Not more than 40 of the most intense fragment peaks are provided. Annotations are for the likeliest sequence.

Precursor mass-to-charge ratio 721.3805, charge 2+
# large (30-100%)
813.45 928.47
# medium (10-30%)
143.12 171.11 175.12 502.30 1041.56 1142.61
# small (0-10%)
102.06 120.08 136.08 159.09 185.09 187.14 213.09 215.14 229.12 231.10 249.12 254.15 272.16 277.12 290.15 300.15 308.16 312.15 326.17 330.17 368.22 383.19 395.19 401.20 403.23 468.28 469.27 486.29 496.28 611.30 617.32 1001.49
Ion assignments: y7 (813.45) | y8 (928.47) | a2 (143.12) | b2 (171.11) | y1 (175.12) | y9 (1041.56) | y10 (1142.61) | y4 (502.30) | b4-H2O (383.19) | internal DP (213.09) | b4 (401.20) | b5-H2O (496.28) | b3 (300.15) | y5 (617.32) | imm(E) (102.06) | internal ET (231.10) | internal LDP (326.17) | internal TL-CO (187.14) | b6-H2O (611.30) | internal DPV (312.15) | internal TL (215.14) | y3 (403.23) | y2 (290.15) | internal LD (229.12) | internal TLD (330.17) | a3 (272.16) | internal DP-CO (185.09)
Top candidate: GLETLDPVDVLDR (0.99)
Mods: none | Intensity explained: 89% | Organism: Nematostella vectensis | Precursor neutral mass: 1440.746 Da | Order taken from the database: G1-L2, P7-V8

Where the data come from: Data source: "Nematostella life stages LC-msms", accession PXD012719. The sample material stems from Nematostella vectensis. Protease used: trypsin. MS instrument: Q Exactive. Charge deconvolution was applied to those fragments whose charge was readable.